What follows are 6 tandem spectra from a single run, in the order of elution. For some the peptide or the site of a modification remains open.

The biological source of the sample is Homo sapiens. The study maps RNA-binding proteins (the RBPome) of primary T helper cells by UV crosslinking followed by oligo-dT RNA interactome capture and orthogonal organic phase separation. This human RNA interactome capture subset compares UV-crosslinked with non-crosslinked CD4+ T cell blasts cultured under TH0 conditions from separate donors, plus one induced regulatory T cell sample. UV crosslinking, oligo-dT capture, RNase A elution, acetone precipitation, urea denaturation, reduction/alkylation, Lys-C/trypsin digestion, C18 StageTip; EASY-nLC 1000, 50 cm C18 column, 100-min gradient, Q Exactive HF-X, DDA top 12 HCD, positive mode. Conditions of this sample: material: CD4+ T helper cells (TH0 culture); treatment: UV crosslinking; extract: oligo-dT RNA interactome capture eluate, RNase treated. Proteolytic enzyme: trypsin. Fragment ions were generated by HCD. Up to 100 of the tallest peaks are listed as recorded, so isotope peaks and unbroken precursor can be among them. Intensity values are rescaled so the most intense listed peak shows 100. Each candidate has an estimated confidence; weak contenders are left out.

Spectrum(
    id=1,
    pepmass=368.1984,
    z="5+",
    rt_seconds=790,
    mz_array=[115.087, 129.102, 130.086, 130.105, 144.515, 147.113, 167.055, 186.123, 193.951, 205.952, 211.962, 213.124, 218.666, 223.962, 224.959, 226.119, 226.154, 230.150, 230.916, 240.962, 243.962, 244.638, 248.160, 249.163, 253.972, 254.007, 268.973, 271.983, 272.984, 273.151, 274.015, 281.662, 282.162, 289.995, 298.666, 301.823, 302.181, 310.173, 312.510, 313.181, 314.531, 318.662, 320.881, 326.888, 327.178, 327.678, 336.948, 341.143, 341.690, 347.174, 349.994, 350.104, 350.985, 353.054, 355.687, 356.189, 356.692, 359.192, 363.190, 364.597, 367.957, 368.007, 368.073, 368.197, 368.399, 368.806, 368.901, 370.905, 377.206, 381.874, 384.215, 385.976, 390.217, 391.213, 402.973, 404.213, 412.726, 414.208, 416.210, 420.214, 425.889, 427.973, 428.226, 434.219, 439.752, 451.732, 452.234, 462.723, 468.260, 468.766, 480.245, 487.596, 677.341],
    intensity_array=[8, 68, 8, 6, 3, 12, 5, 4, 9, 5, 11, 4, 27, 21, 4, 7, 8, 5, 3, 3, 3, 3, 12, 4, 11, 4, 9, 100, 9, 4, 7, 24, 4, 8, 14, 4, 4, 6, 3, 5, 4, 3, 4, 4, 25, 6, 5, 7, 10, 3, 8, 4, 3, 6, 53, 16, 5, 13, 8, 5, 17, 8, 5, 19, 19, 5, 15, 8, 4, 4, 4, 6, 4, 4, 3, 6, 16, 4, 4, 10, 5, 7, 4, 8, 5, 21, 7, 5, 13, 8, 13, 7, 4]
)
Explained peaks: 147.113: y1 +K, 248.160: y2 +T, 377.206: y3 +E, 281.662: y5++ +GK, 677.341: y6 +D, 451.732: y8++ +PQ, 298.666: b4++, 355.687: b5++ +N, 404.213: b6++ +P, 468.260: b7++ +K, 312.510: b7+++, 425.889: b10+++ +PQD, 487.596: b12+++ +GK, 129.102: y1-H2O, 130.086: y1-NH3, 230.150: y2-H2O, 359.192: y3-H2O, 244.638: y4-NH3++, 273.151: y5-NH3++, 347.174: b5-NH3++, 364.597: prec-H2O^5, 368.197: prec^5, 341.143: int PQD, 416.210: int GKET, 130.105: y1-H2O isotope, 249.163: y2 isotope, 282.162: y5++ isotope, 356.189: b5++ isotope, 356.692: b5++ 2nd isotope, 368.399: prec^5 isotope, 452.234: y8++ isotope, 468.766: b7++ isotope
Best hit: RRPE[+57.0215]NPKPQDGKETK (very low, 35%); or [+57.0215]-RRPENPKPQDGKETK (very low, 35%)
The site of the modification is ambiguous.

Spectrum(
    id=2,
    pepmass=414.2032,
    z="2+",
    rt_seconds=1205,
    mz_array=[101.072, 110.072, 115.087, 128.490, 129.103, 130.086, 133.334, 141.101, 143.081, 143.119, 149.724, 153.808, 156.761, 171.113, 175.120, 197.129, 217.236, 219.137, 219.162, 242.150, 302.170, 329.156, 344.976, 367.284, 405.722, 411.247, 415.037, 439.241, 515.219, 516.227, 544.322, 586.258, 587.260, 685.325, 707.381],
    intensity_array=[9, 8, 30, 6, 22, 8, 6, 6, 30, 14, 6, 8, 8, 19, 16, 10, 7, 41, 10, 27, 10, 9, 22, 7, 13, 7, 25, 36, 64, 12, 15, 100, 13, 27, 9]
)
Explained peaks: 175.120: y1 +R, 329.156: y3 +D[-18.0106]G, 515.219: y5 +GE, 586.258: y6 +A, 685.325: y7 +V, 143.081: b2 +AA, 242.150: b3 +V, 115.087: a2, 143.119: int AV-CO, 171.113: int AV, 516.227: y5 isotope, 587.260: y6 isotope
Best hit: AAVAGED[-18.0106]GR (high, 85%)
Modified residues: dehydration on D7 | Mass error: -1.8 ppm

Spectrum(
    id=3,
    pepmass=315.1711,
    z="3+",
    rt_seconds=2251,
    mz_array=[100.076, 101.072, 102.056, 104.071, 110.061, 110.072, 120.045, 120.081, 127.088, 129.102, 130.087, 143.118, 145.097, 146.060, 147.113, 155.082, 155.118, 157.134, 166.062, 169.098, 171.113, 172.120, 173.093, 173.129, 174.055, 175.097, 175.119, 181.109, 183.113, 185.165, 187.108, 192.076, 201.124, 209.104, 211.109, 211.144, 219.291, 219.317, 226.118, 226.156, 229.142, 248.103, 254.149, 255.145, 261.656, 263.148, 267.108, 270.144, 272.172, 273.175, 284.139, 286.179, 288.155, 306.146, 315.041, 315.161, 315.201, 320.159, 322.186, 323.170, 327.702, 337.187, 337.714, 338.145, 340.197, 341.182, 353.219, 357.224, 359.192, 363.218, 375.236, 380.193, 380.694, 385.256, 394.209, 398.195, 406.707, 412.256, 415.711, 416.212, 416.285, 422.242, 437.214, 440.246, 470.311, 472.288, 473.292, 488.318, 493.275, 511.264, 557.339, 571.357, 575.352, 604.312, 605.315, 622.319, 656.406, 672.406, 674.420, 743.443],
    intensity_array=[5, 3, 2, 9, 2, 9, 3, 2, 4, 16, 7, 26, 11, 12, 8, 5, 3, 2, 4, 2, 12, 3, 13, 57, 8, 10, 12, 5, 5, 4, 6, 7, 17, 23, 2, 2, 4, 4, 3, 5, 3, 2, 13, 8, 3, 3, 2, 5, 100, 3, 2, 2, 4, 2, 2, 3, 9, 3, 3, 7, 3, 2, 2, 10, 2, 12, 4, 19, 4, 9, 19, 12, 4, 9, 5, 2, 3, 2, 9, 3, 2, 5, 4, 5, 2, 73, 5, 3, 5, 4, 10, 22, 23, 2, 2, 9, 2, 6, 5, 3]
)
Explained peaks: 147.113: y1 +K, 337.187: y2 +W[+3.9949], 169.098: y2++, 394.209: y3 +G, 493.275: y4 +V, 622.319: y5 +E, 380.193: y6++ +H, 415.711: y7++ +A, 322.186: b3 +LAH, 226.118: b4++ +E, 129.102: y1-H2O, 130.087: y1-NH3, 320.159: y2-NH3, 604.312: y5-H2O, 406.707: y7-H2O++, 157.134: a2, 102.056: imm. E, 110.072: imm. H, 380.694: y6++ isotope, 416.212: y7++ isotope, 605.315: y5-H2O isotope
Best hit: LAHEVGW[+3.9949]K (low, 40%)

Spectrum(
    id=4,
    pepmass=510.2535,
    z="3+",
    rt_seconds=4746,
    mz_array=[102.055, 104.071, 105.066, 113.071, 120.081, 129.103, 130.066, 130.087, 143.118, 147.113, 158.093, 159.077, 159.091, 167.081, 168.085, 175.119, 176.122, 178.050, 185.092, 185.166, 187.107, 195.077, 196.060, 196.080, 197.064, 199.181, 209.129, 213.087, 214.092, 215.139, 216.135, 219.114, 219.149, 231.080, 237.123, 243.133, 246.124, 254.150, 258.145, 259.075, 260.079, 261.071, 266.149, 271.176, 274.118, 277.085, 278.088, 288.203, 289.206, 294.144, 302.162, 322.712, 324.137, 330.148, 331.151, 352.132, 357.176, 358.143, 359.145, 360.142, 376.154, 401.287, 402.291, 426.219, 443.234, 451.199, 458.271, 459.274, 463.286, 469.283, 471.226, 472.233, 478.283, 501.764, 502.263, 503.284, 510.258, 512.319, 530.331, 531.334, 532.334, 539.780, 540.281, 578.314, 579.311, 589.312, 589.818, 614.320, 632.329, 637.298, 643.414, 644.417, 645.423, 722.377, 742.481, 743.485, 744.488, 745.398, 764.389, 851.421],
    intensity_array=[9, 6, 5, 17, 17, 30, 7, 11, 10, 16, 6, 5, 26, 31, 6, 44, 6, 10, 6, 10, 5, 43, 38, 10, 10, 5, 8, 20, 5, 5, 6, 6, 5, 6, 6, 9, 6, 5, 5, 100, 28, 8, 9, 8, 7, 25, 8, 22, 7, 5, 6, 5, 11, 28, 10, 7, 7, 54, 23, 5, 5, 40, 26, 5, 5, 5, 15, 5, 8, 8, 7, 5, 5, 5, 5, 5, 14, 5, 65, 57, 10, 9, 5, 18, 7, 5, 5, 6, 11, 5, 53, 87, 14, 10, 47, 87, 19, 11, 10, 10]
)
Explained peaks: 147.113: y1 +K, 463.286: y4 +TSK, 578.314: y5 +D, 764.389: y6 +W, 851.421: y7 +S, 426.219: y7++, 539.780: y10++ +GGL, 589.312: y11++ +V, 352.132: b2 +[+57.0215]-M[+15.9949]F, 451.199: b3 +V, 129.103: y1-H2O, 130.087: y1-NH3, 324.137: a2, 120.081: imm. F, 159.091: imm. W, 540.281: y10++ isotope, 589.818: y11++ isotope
Best hit: [+57.0215]-M[+15.9949]FVGGLSWDTSKK (low, 40%)

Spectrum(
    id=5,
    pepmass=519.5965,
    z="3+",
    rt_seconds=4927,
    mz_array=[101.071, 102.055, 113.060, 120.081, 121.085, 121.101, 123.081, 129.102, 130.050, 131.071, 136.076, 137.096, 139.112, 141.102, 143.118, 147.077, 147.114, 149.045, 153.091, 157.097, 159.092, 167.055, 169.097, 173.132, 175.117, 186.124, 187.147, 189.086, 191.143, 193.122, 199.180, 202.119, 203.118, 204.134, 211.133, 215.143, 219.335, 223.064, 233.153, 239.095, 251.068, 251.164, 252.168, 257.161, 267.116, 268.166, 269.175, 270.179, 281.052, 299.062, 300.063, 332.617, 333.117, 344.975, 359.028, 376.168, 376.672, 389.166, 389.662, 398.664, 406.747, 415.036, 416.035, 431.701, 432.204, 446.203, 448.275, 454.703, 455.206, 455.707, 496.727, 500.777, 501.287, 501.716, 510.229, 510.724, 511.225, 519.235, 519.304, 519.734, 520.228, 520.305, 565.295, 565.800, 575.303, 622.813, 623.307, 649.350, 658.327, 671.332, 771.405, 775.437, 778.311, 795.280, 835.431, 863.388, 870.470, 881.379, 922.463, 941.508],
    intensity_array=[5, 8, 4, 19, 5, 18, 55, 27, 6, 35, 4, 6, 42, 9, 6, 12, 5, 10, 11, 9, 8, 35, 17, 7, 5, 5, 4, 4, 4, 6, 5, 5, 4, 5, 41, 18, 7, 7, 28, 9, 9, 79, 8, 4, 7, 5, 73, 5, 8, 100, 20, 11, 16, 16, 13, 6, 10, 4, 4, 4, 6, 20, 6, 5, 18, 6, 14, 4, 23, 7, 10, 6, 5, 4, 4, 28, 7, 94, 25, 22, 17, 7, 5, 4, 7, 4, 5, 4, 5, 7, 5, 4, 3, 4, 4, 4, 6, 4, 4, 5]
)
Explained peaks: no ion series assigned
Best hit: unidentified

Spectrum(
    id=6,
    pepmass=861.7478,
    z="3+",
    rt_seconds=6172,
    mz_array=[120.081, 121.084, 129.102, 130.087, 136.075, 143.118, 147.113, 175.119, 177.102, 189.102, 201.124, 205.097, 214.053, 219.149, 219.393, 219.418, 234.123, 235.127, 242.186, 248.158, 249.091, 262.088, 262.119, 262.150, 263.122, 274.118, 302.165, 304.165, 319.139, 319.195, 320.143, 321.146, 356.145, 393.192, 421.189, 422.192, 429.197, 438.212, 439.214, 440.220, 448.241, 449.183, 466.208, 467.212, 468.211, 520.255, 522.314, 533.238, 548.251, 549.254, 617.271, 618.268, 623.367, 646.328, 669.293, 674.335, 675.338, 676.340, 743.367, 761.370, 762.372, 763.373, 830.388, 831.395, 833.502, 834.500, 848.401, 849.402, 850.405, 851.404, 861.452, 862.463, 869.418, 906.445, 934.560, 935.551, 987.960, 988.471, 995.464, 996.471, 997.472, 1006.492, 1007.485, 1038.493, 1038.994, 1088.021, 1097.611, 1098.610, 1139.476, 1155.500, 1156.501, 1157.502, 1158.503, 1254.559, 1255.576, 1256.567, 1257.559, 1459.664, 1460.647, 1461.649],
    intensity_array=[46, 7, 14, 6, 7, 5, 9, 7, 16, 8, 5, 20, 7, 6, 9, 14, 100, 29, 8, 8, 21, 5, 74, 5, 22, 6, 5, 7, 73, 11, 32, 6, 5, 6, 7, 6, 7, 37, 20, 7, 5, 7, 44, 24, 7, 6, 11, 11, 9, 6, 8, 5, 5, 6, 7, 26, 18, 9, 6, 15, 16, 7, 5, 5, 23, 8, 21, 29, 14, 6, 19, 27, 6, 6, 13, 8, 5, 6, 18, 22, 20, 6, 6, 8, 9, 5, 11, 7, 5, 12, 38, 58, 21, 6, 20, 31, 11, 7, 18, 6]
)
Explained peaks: 147.113: y1 +K, 906.445: y16++, 987.960: y17++ +Y, 1038.493: y18++ +T, 1088.021: y19++ +V, 205.097: b2 +GF, 262.119: b3 +G, 129.102: y1-H2O, 130.087: y1-NH3, 862.463: y7-CH4SO, 1006.492: y18-CH4SO++, 177.102: a2, 234.123: a3, 304.165: int GFV, 448.241: int RPH[+57.0215], 120.081: imm. F, 136.075: imm. Y, 121.084: imm. F isotope, 235.127: a3 isotope, 263.122: b3 isotope, 1038.994: y18++ isotope
Best hit: GFGFVTYATVEEVDAAM[+15.9949]NARPH[+57.0215]K (very low, 25%); or GFGFVTYATVEE[+57.0215]VDAAM[+15.9949]NARPHK (very low, 5%); or GFGFVTYATVEEVD[+57.0215]AAM[+15.9949]NARPHK (very low, 5%)
The site of the modification is ambiguous.